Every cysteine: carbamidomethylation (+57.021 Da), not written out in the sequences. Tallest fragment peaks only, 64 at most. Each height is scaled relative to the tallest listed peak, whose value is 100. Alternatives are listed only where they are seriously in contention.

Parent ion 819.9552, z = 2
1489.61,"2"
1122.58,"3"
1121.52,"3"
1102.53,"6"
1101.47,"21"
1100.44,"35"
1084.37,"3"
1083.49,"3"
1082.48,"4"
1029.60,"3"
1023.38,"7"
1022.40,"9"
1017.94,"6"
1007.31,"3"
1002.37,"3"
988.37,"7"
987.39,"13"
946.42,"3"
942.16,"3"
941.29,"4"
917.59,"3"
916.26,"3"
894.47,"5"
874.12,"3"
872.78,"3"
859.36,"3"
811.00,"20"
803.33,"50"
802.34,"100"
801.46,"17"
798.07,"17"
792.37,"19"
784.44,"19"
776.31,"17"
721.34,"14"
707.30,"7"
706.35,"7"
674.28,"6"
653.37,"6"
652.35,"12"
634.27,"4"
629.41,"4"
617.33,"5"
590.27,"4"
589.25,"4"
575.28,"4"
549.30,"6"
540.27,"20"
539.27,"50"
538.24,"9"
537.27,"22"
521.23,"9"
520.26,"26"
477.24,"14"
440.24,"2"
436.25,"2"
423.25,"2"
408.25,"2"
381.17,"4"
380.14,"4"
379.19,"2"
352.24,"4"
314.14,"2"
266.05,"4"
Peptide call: LFADAVQELLPQYK[+4.0251] 99%
Modified residues: a SILAC label on K14
Chemical formula: C77H115[2H]4N17O22
Theoretical neutral mass: 1637.8967 Da
Mass error: -0.5 ppm
Explained intensity: 32%
Protein: DNA replication licensing factor MCM7 (MCM7, P33993)
Position in protein: 76-89
Protein's organism: Homo sapiens
Order not fixed by the main ion series: L1-A5, E8-L9, P11-K14
Annotated peaks:
| m/z | ion |
|---|---|
| 539.27 | y4 |
| 652.35 | y5 |
| 894.47 | y7 |
| 1022.40 | y8 |
| 1121.52 | y9 |
| 617.33 | b6 |
| 987.39 | b9 |
| 1100.44 | b10 |
| 634.27 | y5-H2O |
| 1082.48 | b10-H2O |
| 589.25 | a6 |
| 811.00 | precursor-H2O 2+ |
| 540.27 | y4 M+1 |
| 653.37 | y5 M+1 |
| 988.37 | b9 M+1 |
| 1101.47 | b10 M+1 |

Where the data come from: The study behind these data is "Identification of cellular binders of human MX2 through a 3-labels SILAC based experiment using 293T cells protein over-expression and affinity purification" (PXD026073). Biological source: Homo sapiens. Experimental condition: strain: 293T; material: cell lysate; extract: streptavidin affinity purification. The enzyme used for digestion was trypsin. MS instrument: LTQ Orbitrap Velos. Fragment m/z values are accurate only to about 0.5.